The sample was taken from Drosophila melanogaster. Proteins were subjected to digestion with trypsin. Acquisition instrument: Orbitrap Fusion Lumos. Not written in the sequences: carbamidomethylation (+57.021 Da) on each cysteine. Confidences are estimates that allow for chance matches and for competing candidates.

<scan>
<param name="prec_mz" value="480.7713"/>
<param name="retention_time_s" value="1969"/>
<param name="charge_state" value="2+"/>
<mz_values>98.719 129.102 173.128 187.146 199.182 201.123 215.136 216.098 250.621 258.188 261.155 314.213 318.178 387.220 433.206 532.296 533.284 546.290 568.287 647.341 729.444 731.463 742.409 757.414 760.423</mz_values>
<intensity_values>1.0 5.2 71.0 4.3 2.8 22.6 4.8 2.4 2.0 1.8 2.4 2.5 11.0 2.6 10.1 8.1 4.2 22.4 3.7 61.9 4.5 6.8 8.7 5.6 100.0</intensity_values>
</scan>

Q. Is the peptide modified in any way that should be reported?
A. Nope.

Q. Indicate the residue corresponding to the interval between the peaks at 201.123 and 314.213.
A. Observed difference: 113.090. Matching residue: leucine or isoleucine (L/I). Residue mass: 113.084.

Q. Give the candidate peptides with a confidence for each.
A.
* SIITLDGNK - firm

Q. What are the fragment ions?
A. 129.102 -> y1-H2O | 173.128 -> a2 | 201.123 -> b2 | 261.155 -> y2 | 314.213 -> b3 | 318.178 -> y3 | 433.206 -> y4 | 546.290 -> y5 | 647.341 -> y6 | 742.409 -> y7-H2O | 760.423 -> y7

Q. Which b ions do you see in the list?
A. b2 and b3.